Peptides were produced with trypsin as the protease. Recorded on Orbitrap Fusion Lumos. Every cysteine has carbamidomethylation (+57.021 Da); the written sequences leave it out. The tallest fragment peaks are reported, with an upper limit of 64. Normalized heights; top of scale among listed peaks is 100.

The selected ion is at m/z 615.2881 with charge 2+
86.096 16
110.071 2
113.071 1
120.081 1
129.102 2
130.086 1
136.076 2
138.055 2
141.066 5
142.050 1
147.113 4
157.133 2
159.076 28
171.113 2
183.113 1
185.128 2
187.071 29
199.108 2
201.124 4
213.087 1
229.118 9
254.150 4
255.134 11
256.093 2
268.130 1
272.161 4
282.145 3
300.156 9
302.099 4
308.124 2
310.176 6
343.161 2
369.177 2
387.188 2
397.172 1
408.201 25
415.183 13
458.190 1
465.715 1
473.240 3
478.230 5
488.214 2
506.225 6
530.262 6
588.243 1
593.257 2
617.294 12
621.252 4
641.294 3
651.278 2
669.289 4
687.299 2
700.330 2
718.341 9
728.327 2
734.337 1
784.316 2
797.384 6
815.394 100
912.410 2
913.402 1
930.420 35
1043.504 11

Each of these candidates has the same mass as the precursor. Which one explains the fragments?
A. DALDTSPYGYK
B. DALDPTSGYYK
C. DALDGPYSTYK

B fits best. How many b and y ions match? 11 for A, 14 for B and 10 for C.

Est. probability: 99%
Interpreted peaks:
imm L/I 86.096
y1-H2O 129.102
y1-NH3 130.086
imm Y 136.076
y1 147.113
internal-AL-CO 157.133
a2 159.076
internal-PT-CO 171.113
internal-AL 185.128
b2 187.071
internal-PT 199.108
internal-LD-CO 201.124
internal-DP 213.087
internal-LD 229.118
a3 272.161
b3-H2O 282.145
b3 300.156
internal-SGY 308.124
y2 310.176
internal-PTSG 343.161
a4 387.188
b4-H2O 397.172
y7 2+ 408.201
b4 415.183
y8 2+ 465.715
y3 473.240
internal-PTSGY 506.225
y4 530.262
y5 617.294
internal-PTSGYY 669.289
y6-H2O 700.330
y6 718.341
y7-H2O 797.384
y7 815.394
y8-H2O 912.410
y8-NH3 913.402
y8 930.420
y9 1043.504